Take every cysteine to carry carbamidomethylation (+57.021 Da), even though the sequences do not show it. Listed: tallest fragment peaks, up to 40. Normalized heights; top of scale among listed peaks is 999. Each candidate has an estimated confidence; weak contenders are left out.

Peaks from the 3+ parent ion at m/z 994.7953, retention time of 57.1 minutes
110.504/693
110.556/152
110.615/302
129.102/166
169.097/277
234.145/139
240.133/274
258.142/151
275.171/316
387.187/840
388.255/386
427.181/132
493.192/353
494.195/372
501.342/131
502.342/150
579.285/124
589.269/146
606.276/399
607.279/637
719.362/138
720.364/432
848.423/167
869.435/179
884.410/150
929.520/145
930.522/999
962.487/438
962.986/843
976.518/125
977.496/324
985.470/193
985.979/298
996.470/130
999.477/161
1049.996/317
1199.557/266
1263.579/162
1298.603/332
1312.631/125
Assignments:
387.187: y4
884.410: y9
999.477: b20^2
1049.996: b21^2
1298.603: b26^2
Shortlist: {"KAAEEAEKAAAEAPAEEATETPAEEAPAAE": "weak"}

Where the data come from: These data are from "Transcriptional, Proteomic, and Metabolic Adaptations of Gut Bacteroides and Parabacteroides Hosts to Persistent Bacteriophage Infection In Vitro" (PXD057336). The enzyme used for digestion was trypsin. Spectra from Orbitrap Exploris 480, fragmentation method HCD.